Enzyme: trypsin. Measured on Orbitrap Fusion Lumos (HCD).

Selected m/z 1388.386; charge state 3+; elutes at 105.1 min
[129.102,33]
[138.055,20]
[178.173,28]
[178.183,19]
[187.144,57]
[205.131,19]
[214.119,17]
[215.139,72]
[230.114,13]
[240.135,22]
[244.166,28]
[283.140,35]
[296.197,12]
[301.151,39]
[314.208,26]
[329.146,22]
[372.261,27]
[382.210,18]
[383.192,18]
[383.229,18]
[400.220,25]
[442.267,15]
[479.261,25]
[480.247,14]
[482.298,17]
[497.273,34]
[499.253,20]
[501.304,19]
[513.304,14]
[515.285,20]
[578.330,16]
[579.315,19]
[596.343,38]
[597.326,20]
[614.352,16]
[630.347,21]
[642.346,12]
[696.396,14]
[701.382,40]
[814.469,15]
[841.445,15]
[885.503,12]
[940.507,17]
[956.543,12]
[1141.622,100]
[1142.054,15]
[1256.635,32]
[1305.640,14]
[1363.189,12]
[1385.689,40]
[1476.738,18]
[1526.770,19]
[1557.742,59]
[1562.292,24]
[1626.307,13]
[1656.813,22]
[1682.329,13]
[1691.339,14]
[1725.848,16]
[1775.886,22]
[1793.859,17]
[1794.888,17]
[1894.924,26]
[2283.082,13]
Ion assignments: 244.166 is y(2), 372.261 is y(3), 501.304 is y(4), 630.347 is y(5), 701.382 is y(6), 814.469 is y(7), 885.503 is y(8), 956.543 is y(9), 1141.622 is y(11), 1385.689 is y(13), 1557.742 is y(15), 1656.813 is y(16), 1793.859 is y(17), 1894.924 is y(18), 2283.082 is y(22), 1142.054 is y(22)(2+), 1305.640 is y(25)(2+), 1476.738 is y(28)(2+), 1626.307 is y(31)(2+), 1725.848 is y(33)(2+), 215.139 is b(2), 314.208 is b(3), 515.285 is b(5), 614.352 is b(6), 129.102 is y(1)-H2O, 296.197 is b(3)-H2O, 497.273 is b(5)-H2O, 596.343 is b(6)-H2O, 597.326 is b(6)-NH3, 696.396 is b(7)-NH3, 187.144 is a(2), 214.119 is VN internal, 230.114 is TQ internal, 283.140 is VNS-H2O internal, 301.151 is VNS internal, 329.146 is AQE internal, 400.220 is VNSV internal, 442.267 is VTQI internal
Peptide matches: {"TLVNSVVAQEAVTQIVEVGTMVTHVGDEN(deam)GQAAIAEEKPK": "98%"}
Chemical formula: C178H296N48O64S
Intensity explained: 68%
Residues whose order the peaks leave open: T1-L2, N4-S5, A8-Q9, E10-V12, T13-I15, V16-V18, G19-V22, G26-D27, E28-N29, G30-Q31, P39-K40